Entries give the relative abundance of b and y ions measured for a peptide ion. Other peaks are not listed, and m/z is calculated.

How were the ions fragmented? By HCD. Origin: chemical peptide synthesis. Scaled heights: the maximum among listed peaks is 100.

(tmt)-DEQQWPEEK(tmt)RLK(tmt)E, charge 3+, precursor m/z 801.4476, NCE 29
[
[148.060,6] y1
[345.197,69] b1
[474.240,34] b2
[505.318,11] y2
[566.384,100] y5^2
[602.298,26] b3
[618.402,14] y3
[630.906,53] y6^2
[730.357,53] b4
[743.953,68] y8^2
[836.993,27] y9^2
[892.970,10] b10^2
[901.022,12] y10^2
[916.436,30] b5
[965.052,24] y11^2
[1029.573,38] y12^2
[1142.532,11] b7
[1271.574,14] b8
[1486.899,10] y8
]

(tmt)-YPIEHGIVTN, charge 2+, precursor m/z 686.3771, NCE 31
[
[234.108,2] y2
[333.177,1] y3
[393.234,4] b1
[435.240,20] b5^2
[463.750,100] b6^2
[520.292,47] b7^2
[569.827,24] b8^2
[603.370,3] b3
[620.350,3] b9^2
[640.341,1] y6
[732.413,11] b4
[869.472,4] b5
[926.493,2] b6
[1039.577,2] b7
]

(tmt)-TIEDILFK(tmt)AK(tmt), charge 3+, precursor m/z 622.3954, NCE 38
[
[331.218,30] b1
[376.276,43] y1
[402.789,11] y3^2
[444.302,18] b2
[447.313,41] y2
[476.323,30] y4^2
[532.865,20] y5^2
[573.345,16] b3
[589.407,100] y6^2
[646.921,18] y7^2
[688.371,86] b4
[709.937,25] b8^2
[711.442,23] y8^2
[745.455,9] b9^2
[767.984,32] y9^2
[801.456,27] b5
[804.571,14] y3
[914.540,18] b6
[951.639,20] y4
[1061.608,7] b7
[1064.723,9] y5
]

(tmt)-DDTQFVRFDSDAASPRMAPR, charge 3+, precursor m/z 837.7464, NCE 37
[
[175.119,16] y1
[272.172,12] y2
[343.209,6] y3
[345.197,15] b1
[364.205,6] y6^2
[407.721,2] y7^2
[443.240,2] y8^2
[460.224,28] b2
[474.249,7] y4
[478.758,61] y9^2
[546.288,9] b7^2
[561.272,3] b3
[579.788,20] y11^2
[677.335,44] b9^2
[689.330,17] b4
[710.836,5] y13^2
[727.403,3] y6
[778.365,49] b11^2
[813.883,6] b12^2
[836.399,11] b5
[838.420,100] y15^2
[849.402,6] b13^2
[892.918,8] b14^2
[935.467,8] b6
[956.509,14] y9
[1026.508,2] y18^2
[1084.021,3] y19^2
[1158.568,5] y11
[1169.060,5] b19^2
]

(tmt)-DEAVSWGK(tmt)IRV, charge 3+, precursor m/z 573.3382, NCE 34
[
[118.086,5] y1
[274.187,10] y2
[345.197,71] b1
[387.271,12] y3
[401.279,8] y5^2
[474.240,47] b2
[494.319,20] y6^2
[537.835,21] y7^2
[545.277,100] b3
[587.369,18] y8^2
[622.887,39] y9^2
[644.345,57] b4
[666.372,61] b8^2
[687.409,61] y10^2
[722.914,27] b9^2
[801.551,8] y5
[987.630,5] y6
[1074.662,10] y7
]

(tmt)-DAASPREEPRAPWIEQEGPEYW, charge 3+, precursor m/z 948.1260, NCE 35
[
[205.097,47] y1
[345.197,35] b1
[368.160,50] y2
[414.232,16] b6^2
[416.234,11] b2
[478.754,17] b7^2
[487.271,17] b3
[543.275,100] b8^2
[574.303,26] b4
[591.801,1] b9^2
[594.256,9] y4
[651.277,3] y5
[669.852,19] b10^2
[705.370,5] b11^2
[753.897,2] b12^2
[827.457,2] b6
[846.936,7] b13^2
[903.478,7] b14^2
[908.378,2] y7
[956.500,3] b7
[968.000,18] b15^2
[1032.029,7] b16^2
[1085.542,13] b8
[1096.550,15] b17^2
[1125.061,15] b18^2
[1135.037,2] y18^2
[1173.587,1] b19^2
[1214.072,2] y20^2
[1238.109,18] b20^2
[1249.590,13] y21^2
[1319.640,2] b21^2
[1757.828,8] y14
]

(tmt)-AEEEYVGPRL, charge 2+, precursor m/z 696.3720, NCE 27
[
[271.176,10] y5^2
[301.207,54] b1
[385.256,16] y3
[430.250,57] b2
[442.277,33] y4
[541.346,11] y5
[559.292,51] b3
[630.825,93] b9^2
[688.335,100] b4
[704.409,77] y6
[833.452,28] y7
[851.398,34] b5
[950.467,54] b6
[962.494,27] y8
[1007.488,28] b7
[1091.537,15] y9
]

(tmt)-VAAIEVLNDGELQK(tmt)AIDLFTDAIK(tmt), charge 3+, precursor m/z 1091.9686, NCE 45
[
[329.239,63] b1
[376.276,70] y1
[400.276,78] b2
[471.313,100] b3
[489.360,16] y2
[560.397,42] y3
[584.397,42] b4
[675.424,9] y4
[713.440,89] b5
[776.472,11] y5
[812.508,36] b6
[923.540,6] y6
[925.592,14] b7
[1036.624,13] y7
[1151.651,7] y8
[1154.662,8] b9
[1264.735,3] y9
[1335.772,5] y10
[1340.726,7] b11
[1581.869,4] b13
]

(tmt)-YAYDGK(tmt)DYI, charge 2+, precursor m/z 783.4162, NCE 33
[
[393.234,23] b1
[464.271,16] b2
[578.824,10] b6^2
[627.334,6] b3
[636.337,100] b7^2
[717.869,21] b8^2
[742.361,46] b4
[799.382,2] b5
[824.472,46] y5
[939.498,8] y6
[1102.562,10] y7
[1173.599,15] y8
]

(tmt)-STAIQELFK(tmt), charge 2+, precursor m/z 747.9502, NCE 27
[
[376.276,100] y1
[489.287,50] b3
[523.344,50] y2
[602.371,100] b4
[636.428,50] y3
[730.430,50] b5
[765.471,50] y4
[859.472,50] b6
[893.529,100] y5
]

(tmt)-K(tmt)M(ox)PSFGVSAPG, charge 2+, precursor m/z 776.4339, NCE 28
[
[173.092,55] y2
[244.129,8] y3
[533.312,5] b5^2
[561.823,9] b6^2
[587.428,5] b1
[611.357,30] b7^2
[654.873,61] b8^2
[690.391,100] b9^2
[734.464,4] b2
[738.918,3] b10^2
[1065.617,1] b5
[1221.707,2] b7
[1308.739,2] b8
[1379.776,5] b9
]